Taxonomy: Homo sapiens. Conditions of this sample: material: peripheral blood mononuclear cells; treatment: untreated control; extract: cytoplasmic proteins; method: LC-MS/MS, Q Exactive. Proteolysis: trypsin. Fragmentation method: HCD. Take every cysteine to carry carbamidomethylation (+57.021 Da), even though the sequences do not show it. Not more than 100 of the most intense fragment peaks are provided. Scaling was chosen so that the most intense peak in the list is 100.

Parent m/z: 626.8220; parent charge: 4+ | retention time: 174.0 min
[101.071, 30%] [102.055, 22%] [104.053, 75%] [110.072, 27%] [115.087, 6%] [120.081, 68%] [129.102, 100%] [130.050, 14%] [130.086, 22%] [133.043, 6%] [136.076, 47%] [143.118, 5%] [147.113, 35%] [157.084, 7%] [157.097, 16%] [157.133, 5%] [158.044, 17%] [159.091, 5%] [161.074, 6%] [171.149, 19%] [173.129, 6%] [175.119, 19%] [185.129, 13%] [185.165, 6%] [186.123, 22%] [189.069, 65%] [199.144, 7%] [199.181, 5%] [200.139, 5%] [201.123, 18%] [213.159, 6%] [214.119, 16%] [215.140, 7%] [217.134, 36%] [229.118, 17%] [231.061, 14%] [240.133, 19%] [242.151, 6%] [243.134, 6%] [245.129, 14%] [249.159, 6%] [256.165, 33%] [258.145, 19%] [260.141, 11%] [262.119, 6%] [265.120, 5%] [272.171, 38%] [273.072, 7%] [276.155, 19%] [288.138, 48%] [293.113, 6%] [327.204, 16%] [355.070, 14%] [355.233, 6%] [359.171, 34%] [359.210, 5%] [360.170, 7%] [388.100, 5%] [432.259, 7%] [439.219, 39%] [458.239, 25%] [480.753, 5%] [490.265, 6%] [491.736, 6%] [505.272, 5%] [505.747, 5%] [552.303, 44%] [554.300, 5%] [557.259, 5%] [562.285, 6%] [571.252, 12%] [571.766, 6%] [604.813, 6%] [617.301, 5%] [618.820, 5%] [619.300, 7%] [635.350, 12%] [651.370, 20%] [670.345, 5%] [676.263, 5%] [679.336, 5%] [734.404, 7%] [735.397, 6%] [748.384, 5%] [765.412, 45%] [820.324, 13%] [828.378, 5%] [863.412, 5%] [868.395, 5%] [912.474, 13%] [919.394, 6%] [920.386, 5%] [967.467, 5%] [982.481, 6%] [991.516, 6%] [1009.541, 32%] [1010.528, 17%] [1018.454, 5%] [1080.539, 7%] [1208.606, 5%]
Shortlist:
1. MGVVECAKHELLQPFNVLYEK [firm]
Calculated mass: 2503.2603 Da | Precursor error: -0.6 ppm | Share of listed intensity explained: 72% | Source protein: Proliferation-associated protein 2G4 (PA2G4, Q9UQ80) | Location: 291-311 | Protein's organism: Homo sapiens | Order not fixed by the main ion series: M1-G2, V4-Q13, P14-F15
Fragment ions: 101.07 is imm(Q); 102.06 is imm(E); 104.05 is imm(M); 110.07 is imm(H); 120.08 is imm(F); 129.10 is y1-H2O; 130.09 is y1-NH3; 133.04 is imm(C(cam)); 136.08 is imm(Y); 147.11 is y1; 157.10 is int GV; 161.07 is a2; 171.15 is int VV-CO; 185.17 is int VL-CO; 186.12 is int NV-CO; 189.07 is b2; 199.14 is int VV; 200.14 is int AK; 201.12 is int VE-CO; 213.16 is int VL; 214.12 is int NV; 215.14 is int EL-CO; 217.13 is int PF-CO; 229.12 is int VE; 242.15 is int LQ; 243.13 is int EL; 245.13 is int PF; 256.17 is int GVV; 258.15 is y2-H2O; 260.14 is a3; 262.12 is int FN; 265.12 is int YE-CO; 276.16 is y2; 288.14 is b3; 293.11 is int YE; 327.20 is int NVL; 355.23 is int LLQ; 359.17 is int PFN; 360.17 is int CAK; 439.22 is y3; 458.24 is int PFNV; 490.27 is int NVLY; 505.27 is y8^2; 552.30 is y4; 651.37 is y5; 765.41 is y6; 991.52 is y8-H2O; 1009.54 is y8